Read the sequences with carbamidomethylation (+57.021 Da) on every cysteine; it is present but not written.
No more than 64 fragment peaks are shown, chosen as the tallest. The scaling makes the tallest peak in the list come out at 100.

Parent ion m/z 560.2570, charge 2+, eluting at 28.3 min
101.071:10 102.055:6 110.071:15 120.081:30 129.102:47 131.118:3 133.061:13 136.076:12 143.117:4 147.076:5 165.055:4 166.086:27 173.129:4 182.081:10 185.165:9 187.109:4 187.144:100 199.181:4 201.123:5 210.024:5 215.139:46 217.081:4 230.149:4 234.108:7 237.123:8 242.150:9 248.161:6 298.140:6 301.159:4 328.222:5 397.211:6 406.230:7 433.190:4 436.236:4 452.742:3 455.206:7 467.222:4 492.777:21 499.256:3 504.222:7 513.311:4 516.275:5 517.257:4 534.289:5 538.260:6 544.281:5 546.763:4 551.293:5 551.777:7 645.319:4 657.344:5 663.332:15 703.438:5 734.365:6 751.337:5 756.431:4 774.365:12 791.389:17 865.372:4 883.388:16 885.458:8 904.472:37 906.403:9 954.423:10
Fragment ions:
mz,ion
166.09,y1
237.12,y2
201.12,b2
467.22,b4
538.26,b5
883.39,b9
954.42,b10
751.34,b8-H2O
865.37,b9-H2O
433.19,b9-H2O++
173.13,a2
102.06,immonium E
110.07,immonium H
120.08,immonium F
Assignment: LSEHAGSSNAF
ID confidence: firm
Modified residues: none
Calculated mass: 1118.4993 Da
Mass error: +0.2 ppm
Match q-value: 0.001
Protein match: Insulin-degrading enzyme (IDE, P14735)
Neutral mass: 1118.499 Da
Residues the ladder does not order: L1-S2, E3-H4, G6-N9

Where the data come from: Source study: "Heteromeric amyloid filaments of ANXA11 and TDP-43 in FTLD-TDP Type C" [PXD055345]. In terms of species, the sample is from Homo sapiens. Sample details: material: prefrontal cortex, sarkosyl-insoluble filament extract; clinical group: FTLD-TDP type C; extract: sarkosyl-insoluble, chymotrypsin digest; fraction: 1. Proteolytic enzyme: chymotrypsin. MS/MS on Q Exactive Plus, fragmentation by HCD.